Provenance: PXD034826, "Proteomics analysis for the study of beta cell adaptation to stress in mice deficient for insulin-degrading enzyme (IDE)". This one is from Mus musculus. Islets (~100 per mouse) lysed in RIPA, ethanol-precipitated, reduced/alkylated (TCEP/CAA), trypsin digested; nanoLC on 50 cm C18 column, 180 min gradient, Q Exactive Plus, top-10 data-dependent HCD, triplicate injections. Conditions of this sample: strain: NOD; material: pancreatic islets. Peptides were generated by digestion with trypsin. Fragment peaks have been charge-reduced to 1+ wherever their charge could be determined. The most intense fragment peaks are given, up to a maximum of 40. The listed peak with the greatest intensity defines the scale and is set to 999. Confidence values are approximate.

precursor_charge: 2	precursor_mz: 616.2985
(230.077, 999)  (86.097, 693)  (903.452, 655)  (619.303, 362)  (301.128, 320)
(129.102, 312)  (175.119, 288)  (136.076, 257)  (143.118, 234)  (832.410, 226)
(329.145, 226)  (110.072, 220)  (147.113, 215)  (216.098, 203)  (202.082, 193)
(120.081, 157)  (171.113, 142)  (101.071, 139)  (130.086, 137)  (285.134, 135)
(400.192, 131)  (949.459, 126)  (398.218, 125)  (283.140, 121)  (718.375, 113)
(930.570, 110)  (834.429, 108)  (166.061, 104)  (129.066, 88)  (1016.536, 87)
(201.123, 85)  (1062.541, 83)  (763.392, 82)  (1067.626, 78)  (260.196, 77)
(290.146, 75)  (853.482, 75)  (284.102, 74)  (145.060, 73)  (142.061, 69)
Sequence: [Carbamidomethyl]-DGVANVSIEDR
Estimated confidence: 70%
Neutral mass: 1230.582 Da
Explained peaks: 175.119 y(1), 290.146 y(2), 619.303 y(5), 718.375 y(6), 832.410 y(7), 903.452 y(8), 230.077 b(2), 329.145 b(3), 145.060 a(1), 202.082 a(2), 143.118 int. VA-CO, 171.113 int. VA, 201.123 int. SI, 86.097 L/I immonium